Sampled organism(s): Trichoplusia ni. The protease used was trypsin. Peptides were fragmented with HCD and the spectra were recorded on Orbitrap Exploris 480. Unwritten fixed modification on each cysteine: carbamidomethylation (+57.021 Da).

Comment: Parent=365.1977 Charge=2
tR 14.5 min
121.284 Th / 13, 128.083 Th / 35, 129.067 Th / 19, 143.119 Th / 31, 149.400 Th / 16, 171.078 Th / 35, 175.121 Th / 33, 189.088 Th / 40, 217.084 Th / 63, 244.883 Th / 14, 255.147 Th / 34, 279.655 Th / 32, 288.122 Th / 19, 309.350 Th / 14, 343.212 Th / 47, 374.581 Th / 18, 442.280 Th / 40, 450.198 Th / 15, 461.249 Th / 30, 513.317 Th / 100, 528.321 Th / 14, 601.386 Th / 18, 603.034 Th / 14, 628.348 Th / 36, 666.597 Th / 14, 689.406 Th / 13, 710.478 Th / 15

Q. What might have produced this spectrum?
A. TDAVAPR [0.95]

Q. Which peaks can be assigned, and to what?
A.
- y1, 175.12
- y3, 343.21
- y4, 442.28
- y5, 513.32
- y6, 628.35
- b2, 217.08
- b3, 288.12
- y2-17, 255.15
- a2, 189.09

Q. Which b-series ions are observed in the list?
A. b2 and b3.